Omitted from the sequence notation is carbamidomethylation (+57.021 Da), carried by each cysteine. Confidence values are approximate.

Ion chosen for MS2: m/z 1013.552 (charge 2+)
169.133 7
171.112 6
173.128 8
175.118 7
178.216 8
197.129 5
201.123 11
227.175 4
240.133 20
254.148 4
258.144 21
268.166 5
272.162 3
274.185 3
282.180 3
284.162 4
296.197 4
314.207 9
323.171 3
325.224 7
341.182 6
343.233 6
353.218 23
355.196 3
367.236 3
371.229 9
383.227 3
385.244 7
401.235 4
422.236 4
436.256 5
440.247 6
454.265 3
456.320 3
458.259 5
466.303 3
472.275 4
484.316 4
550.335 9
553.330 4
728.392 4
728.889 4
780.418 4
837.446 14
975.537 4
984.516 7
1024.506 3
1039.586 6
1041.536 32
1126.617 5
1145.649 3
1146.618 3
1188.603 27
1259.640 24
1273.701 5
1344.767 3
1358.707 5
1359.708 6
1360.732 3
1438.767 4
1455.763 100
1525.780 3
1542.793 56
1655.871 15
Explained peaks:
* 175.118 = y1 +R
* 274.185 = y2 +V
* 550.335 = y4 +YL
* 780.418 = y6 +TE
* 837.446 = y7 +G
* 984.516 = y8 +F
* 1041.536 = y9 +G
* 1188.603 = y10 +F
* 1259.640 = y11 +A
* 1358.707 = y12 +V
* 1455.763 = y13 +P
* 1542.793 = y14 +S
* 1655.871 = y15 +L
* 171.112 = b2 +AV
* 258.144 = b3 +S
* 371.229 = b4 +L
* 484.316 = b5 +L
* 1024.506 = y9-NH3
* 1525.780 = y14-NH3
* 240.133 = b3-H2O
* 353.218 = b4-H2O
* 466.303 = b5-H2O
* 553.330 = b6-H2O
* 343.233 = a4
* 456.320 = a5
* 169.133 = internal PV-CO
* 173.128 = internal SL-CO
* 197.129 = internal PV
* 201.123 = internal SL
* 227.175 = internal LL
* 268.166 = internal PVA
* 284.162 = internal SPV
* 296.197 = internal SLL-H2O
* 314.207 = internal SLL
* 355.196 = internal SPVA
* 1359.708 = y12 iso1
What it could be:
  AVSLLSPVAFGFGTEYLVR | 99%
PTMs: none
Elemental formula: C96H148N22O26
Explained intensity: 79%
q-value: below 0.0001
Observed mass: 2025.089 Da
Order not shown by the fragments: A1-V2, T14-E15, Y16-L17

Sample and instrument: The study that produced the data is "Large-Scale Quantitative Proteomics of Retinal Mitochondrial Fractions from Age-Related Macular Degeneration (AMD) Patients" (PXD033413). This one is from Homo sapiens. Conditions of this sample: material: retinal pigment epithelium, organelle-enriched fraction; clinical group: early AMD (Minnesota Grading System stage 2). Digestion was done with trypsin. The instrument used was Orbitrap Fusion Lumos.